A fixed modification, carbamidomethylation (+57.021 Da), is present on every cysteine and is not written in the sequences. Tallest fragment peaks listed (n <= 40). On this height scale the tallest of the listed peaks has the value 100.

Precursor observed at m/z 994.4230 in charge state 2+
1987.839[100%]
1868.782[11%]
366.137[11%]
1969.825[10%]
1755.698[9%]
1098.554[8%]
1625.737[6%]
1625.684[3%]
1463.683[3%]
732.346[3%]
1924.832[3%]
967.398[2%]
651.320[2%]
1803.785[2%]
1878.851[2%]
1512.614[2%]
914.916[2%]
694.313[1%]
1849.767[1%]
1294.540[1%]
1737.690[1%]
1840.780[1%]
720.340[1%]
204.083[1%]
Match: HTAVSSHSCPTEAM[Oxidation]NELT
Certainty: 0.90
Runners-up: none
Modifications: oxidation on M14 | Formula: C79H126N24O32S2 | Calculated monoisotopic mass: 1986.8411 Da | Matched intensity: 69% | Bond coverage: 6 of 17 | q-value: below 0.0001
Peak annotations:
ion	m/z
b7	720.34
b9	967.40
b12	1294.54
b14	1512.61
b16	1755.70
b17	1868.78
b16-18	1737.69
a17	1840.78
precursor	1987.84

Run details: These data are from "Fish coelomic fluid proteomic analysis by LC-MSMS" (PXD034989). Digestion: trypsin. What were the spectra measured on? timsTOF Pro.